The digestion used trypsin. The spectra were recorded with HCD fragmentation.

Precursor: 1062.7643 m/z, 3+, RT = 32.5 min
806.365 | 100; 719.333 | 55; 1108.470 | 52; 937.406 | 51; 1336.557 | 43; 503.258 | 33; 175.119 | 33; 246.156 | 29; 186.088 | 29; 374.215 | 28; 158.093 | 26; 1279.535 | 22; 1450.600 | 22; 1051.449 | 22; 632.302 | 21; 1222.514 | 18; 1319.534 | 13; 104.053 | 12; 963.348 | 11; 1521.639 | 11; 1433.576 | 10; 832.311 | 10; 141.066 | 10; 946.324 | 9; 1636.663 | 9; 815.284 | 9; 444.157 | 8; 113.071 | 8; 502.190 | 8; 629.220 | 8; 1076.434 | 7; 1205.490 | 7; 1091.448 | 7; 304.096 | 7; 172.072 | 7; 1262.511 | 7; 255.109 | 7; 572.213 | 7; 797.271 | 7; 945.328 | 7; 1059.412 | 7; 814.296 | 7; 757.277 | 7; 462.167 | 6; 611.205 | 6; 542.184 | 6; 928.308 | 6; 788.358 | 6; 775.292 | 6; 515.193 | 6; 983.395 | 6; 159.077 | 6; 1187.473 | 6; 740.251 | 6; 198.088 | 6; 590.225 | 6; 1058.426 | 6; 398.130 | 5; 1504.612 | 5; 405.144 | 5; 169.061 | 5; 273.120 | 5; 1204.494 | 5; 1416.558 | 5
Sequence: NASNDGSEGMLGAGTGMDANGGNGNMSSEEQAR
P(correct): 0.99
Calculated mass: 3185.2680 Da
Error: +1.0 ppm
Backbone bonds with an ion: 24 of 32
Measured neutral mass: 3185.271 Da
Stretches of unproven order: N1-A2, N4-D5, G6-E8, G12-A13, G14-M17
Fragment assignments: y1 at 175.119; y2 at 246.156; y3 at 374.215; y4 at 503.258; y5 at 632.302; y6 at 719.333; y7 at 806.365; y8 at 937.406; y9 at 1051.449; y10 at 1108.470; y11 at 1222.514; y12 at 1279.535; y13 at 1336.557; y14 at 1450.600; y15 at 1521.639; y16 at 1636.663; b2 at 186.088; b3 at 273.120; b5 at 502.190; b8 at 775.292; b9 at 832.311; b10 at 963.348; b11 at 1076.434; b13 at 1204.494; y7-H2O at 788.358; y10-NH3 at 1091.448; y11-NH3 at 1205.490; y12-NH3 at 1262.511; y13-NH3 at 1319.534; y14-NH3 at 1433.576; y15-NH3 at 1504.612; y20-NH3^2+ at 983.395; b2-NH3 at 169.061; b3-H2O at 255.109; b6-NH3 at 542.184; b7-NH3 at 629.220; b8-H2O at 757.277; b9-H2O at 814.296; b9-NH3 at 815.284; b10-NH3 at 946.324; b11-H2O at 1058.426; b11-NH3 at 1059.412; b13-NH3 at 1187.473; a2 at 158.093; AS-H2O internal at 141.066; AS internal at 159.077; NG internal at 172.072; GMD internal at 304.096; SEGM internal at 405.144; immonium M at 104.053